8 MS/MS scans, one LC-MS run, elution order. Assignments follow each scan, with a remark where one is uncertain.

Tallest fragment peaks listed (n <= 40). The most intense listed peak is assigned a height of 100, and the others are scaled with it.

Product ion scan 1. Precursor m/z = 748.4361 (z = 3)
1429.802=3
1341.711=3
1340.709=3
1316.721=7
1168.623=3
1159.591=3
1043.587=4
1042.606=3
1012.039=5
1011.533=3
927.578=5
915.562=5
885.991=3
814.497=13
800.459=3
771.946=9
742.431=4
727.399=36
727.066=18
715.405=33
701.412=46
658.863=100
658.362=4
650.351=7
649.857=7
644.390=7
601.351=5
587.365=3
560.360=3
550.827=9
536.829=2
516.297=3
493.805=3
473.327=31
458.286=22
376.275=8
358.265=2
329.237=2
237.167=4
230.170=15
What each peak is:
y2	473.33
whole tag	230.17
y1	376.28
y10²⁺	601.35
parent-H2O³⁺	742.43
y2²⁺	237.17
y3	560.36
b8	1042.61
b1	329.24
y1-H2O	358.27
Peptide call: [TMT6plex]-VESPVSLTAQ[Deamidated]SLIGASPK[TMT6plex] - 30%

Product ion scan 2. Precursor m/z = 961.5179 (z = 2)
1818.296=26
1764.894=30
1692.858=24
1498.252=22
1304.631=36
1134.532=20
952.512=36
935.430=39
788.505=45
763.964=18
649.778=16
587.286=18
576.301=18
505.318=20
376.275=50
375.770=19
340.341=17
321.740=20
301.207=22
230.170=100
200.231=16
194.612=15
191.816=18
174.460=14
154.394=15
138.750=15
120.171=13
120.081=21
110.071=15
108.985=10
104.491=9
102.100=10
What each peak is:
whole tag	230.17
y1	376.28
y5	788.51
b7	935.43
b11	1304.63
parent-H2O²⁺	952.51
b1	301.21
b9	1134.53
y2	505.32
b4	576.30
Peptide call: [TMT6plex]-AGMSTEQ[Deamidated]AQGLLEK[TMT6plex] - 90%
Mods: a TMT 6/10/11-plex tag on the N-terminus, deamidation on Q7 and a TMT 6/10/11-plex tag on K14

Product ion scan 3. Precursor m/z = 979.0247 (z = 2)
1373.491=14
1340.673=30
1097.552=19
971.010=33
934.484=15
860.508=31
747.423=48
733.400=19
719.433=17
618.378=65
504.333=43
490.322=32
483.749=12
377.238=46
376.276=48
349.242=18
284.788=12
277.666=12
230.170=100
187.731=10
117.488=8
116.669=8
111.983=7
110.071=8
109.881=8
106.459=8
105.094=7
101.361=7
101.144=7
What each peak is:
whole tag	230.17
b3	618.38
y1	376.28
b4	747.42
b1	377.24
y2	504.33
b2	490.32
b5	860.51
y7	1097.55
y4	733.40
a1	349.24
a4	719.43
y6	934.48
Peptide call: [TMT6plex]-FLQEIYNSNN[Deamidated]QK[TMT6plex] - 75% / [TMT6plex]-FLQEIYNSN[Deamidated]NQK[TMT6plex] - 20%
Positional isomers that this scan does not fully resolve.

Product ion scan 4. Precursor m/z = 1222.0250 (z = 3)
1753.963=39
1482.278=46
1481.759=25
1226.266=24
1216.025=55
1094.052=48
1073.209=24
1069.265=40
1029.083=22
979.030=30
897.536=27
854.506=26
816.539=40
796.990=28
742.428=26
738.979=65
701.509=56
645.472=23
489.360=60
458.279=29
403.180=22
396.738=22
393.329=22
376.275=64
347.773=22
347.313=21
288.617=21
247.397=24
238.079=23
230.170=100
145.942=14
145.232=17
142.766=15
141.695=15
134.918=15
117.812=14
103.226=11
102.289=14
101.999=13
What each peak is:
whole tag	230.17
y9²⁺	738.98
y1	376.28
y2	489.36
y4	701.51
parent-NH3³⁺	1216.03
b18²⁺	1094.05
y25³⁺	1069.27
y5	816.54
b16²⁺	979.03
b2	458.28
b5	742.43
Peptide call: [TMT6plex]-IDGNLVIRPYTPVSSDDDK[TMT6plex]GFVDLVIK[TMT6plex] isolated at M+1 - 90%
Mods: a TMT 6/10/11-plex tag on the N-terminus, a TMT 6/10/11-plex tag on K19 and a TMT 6/10/11-plex tag on K27

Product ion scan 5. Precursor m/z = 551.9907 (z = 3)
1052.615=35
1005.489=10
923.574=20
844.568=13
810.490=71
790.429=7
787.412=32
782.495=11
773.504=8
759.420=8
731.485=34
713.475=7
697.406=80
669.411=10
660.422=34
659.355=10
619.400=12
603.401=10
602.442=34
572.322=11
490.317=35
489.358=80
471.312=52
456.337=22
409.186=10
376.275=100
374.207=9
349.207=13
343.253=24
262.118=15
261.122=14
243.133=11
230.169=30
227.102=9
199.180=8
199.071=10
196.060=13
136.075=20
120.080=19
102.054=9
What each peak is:
y1	376.28
y2	490.32
y4	660.42
whole tag	230.17
imm(Y)	136.08
imm(F)	120.08
b2	262.12
y3	603.40
b3	409.19
int. PYI	374.21
y5	773.50
Peptide call: FNFVPYIIGINK[TMT6plex] - 99%
Mods: a TMT 6/10/11-plex tag on K12

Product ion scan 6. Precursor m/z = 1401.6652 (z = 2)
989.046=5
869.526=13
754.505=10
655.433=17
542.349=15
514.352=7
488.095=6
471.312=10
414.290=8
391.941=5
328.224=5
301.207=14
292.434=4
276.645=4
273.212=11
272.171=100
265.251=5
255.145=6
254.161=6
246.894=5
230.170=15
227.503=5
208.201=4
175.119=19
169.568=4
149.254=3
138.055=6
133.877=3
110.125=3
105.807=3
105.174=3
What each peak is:
y2	272.17
y1	175.12
b5	655.43
b4	542.35
whole tag	230.17
b1	301.21
b7	869.53
a1	273.21
b6	754.51
b3	471.31
b2	414.29
a4	514.35
y2-H2O	254.16
y2-NH3	255.15
Peptide call: [TMT6plex]-ALGALVDSC[Carbamidomethyl]APGLC[Carbamidomethyl]PDWESWDPR isolated at M+1 - 90%
Mods: a TMT 6/10/11-plex tag on the N-terminus, carbamidomethylation on C9 and carbamidomethylation on C14

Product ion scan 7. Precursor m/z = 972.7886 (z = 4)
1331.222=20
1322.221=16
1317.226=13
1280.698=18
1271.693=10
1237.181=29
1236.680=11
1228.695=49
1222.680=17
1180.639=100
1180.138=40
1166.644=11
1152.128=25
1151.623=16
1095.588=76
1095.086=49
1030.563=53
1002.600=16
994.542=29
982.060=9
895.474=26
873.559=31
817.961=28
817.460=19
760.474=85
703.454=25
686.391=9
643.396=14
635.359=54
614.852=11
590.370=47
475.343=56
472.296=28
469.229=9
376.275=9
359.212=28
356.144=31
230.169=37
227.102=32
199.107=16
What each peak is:
b18²⁺ 13C	1180.64
y5	760.47
b16²⁺ 13C	1095.59
y2	475.34
b3	635.36
b15²⁺	1030.56
y9	1228.70
b16²⁺	1095.09
y3	590.37
b18²⁺	1180.14
whole tag	230.17
int. PE	227.10
int. PEE	356.14
y6	873.56
b19²⁺ 13C	1237.18
b6	994.54
b2	472.30
b1	359.21
b11²⁺ 13C	817.96
b5	895.47
b17²⁺ 13C	1152.13
y4	703.45
b11²⁺	817.46
int. PT	199.11
b17²⁺	1151.62
y7	1002.60
int. GLDK[TMT6plex]	643.40
y9²⁺	614.85
b19²⁺	1236.68
b20-NH3²⁺	1271.69
int. PEEL	469.23
Peptide call: [TMT6plex]-EIYPYVIQELRPTLN[Deamidated]ELGISTPEELGLDK[TMT6plex]V - 90% / [TMT6plex]-EIYPYVIQ[Deamidated]ELRPTLNELGISTPEELGLDK[TMT6plex]V - 5%
Positional isomers that this scan does not fully resolve.
Mods: a TMT 6/10/11-plex tag on the N-terminus, deamidation on N15 and a TMT 6/10/11-plex tag on K29

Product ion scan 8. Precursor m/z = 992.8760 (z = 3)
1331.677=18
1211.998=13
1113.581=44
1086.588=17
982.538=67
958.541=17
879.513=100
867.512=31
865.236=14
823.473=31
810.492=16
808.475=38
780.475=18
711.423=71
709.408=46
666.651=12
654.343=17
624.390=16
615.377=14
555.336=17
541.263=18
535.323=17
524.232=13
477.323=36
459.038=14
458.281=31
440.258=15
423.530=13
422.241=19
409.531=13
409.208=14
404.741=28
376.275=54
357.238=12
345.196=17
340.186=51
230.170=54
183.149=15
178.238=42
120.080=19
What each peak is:
b7	879.51
y4	711.42
y7	982.54
y1	376.28
whole tag	230.17
int. PLE	340.19
b5	709.41
y8	1113.58
b6	808.48
y2	477.32
y6	867.51
b2	458.28
imm(F)	120.08
int. PPGVA	422.24
int. PLESN	541.26
y10	1331.68
b3	555.34
int. PPGVAL	535.32
b1	345.20
int. PLESNL	654.34
y5	810.49
y3	624.39
Peptide call: [TMT6plex]-DLPPGVALPLESNLAFMN[Deamidated]GVSFTK[TMT6plex] - 99%
Mods: a TMT 6/10/11-plex tag on the N-terminus, deamidation on N18 and a TMT 6/10/11-plex tag on K24

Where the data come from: Biological source: Felis catus. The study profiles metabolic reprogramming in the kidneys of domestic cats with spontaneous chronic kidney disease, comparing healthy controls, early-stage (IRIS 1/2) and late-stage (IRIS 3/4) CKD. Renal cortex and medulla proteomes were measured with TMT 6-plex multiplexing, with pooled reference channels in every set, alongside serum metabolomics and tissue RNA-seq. Experimental condition: material: kidney cortex. Cleaved with trypsin. These spectra were measured on Orbitrap Fusion Lumos.